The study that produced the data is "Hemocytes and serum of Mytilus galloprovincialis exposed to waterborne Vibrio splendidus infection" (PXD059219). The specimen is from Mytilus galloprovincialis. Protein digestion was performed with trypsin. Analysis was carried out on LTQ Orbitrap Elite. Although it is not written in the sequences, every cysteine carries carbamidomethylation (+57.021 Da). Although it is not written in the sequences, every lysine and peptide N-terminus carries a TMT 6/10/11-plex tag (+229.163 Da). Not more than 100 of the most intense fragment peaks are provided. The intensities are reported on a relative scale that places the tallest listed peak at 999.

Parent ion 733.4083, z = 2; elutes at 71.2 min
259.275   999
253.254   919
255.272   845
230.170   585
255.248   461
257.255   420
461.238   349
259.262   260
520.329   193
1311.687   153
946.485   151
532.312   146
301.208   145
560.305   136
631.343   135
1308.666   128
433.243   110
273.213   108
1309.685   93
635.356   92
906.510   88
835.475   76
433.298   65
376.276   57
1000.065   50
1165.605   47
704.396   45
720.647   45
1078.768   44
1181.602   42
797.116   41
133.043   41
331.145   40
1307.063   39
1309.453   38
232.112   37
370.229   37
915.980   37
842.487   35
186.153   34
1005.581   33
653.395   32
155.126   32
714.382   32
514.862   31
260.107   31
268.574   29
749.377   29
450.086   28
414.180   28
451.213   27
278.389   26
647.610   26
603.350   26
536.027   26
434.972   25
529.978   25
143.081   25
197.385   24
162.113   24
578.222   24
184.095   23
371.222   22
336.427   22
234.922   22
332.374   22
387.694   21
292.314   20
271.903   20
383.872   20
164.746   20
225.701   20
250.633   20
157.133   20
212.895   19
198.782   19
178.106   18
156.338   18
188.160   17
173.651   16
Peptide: ACVATVDSGK (confidence 99%)
Modifications: only the fixed ones; Measured neutral mass: 1464.802 Da
Labelled peaks: y1 at 376.276, y2 at 433.298, y3 at 520.329, y4 at 635.356, y6 at 835.475, y7 at 906.510, y8 at 1005.581, y9 at 1165.605, b1 at 301.208, b2 at 461.238, b3 at 560.305, b4 at 631.343, b7 at 946.485, b5-H2O at 714.382, a1 at 273.213, a2 at 433.243, a3 at 532.312, a4 at 603.350, int CVA at 331.145, C(cam) immonium at 133.043, tag ion at 230.170